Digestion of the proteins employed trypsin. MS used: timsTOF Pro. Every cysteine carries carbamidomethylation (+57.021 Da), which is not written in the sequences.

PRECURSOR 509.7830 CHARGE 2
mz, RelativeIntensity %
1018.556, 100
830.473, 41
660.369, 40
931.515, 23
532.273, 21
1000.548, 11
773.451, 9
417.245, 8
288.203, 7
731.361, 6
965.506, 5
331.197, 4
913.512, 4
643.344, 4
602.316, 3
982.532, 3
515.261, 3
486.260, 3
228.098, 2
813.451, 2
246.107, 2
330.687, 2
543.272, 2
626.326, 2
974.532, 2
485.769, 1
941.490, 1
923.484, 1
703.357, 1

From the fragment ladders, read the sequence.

Neutral mass 1017.551 Da (precursor m/z 509.7830, 2+).

The y ions, taken from the C-terminus, build up from water plus a proton (19.018):
y2 288.203: +269.185 = perhaps L/I + R (order unknown)
y3 417.245: +129.042 = E
y4 532.273: +115.028 = D
y5 660.369: +128.096 = K
y6 773.451: +113.082 = L/I
y7 830.473: +57.022 = G
y8 931.515: +101.042 = T
Subtracting the last y ion from MH+: 87.04 = S

b ions read from the N-terminal end; the starting point is a proton (1.007):
b ion 246.107: +245.100 = perhaps M + N (order unknown)
b ion 602.316: +356.209 = an open gap
b ion 731.361: +129.045 = E
Last b -> MH+ - H2O (whole peptide): 269.19 = perhaps L/I + R (order unknown)

That gives STGLKDE[gap 269.185]; these steps do not settle the rest. I and L are not distinguished.

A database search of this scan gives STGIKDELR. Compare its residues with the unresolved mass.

- LR: calculated 269.185, observed 269.185
Total: 1017.545 Da calculated, 1017.551 Da from the precursor.

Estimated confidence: 0.99
Annotation: [(228.098, "b(3)-H2O"), (246.107, "b(3)"), (288.203, "y(2)"), (330.687, "y(5)(2+)"), (417.245, "y(3)"), (532.273, "y(4)"), (602.316, "b(6)"), (643.344, "y(5)-NH3"), (660.369, "y(5)"), (703.357, "a(7)"), (731.361, "b(7)"), (773.451, "y(6)"), (813.451, "y(7)-NH3"), (830.473, "y(7)"), (913.512, "y(8)-H2O"), (931.515, "y(8)"), (1018.556, "precursor")]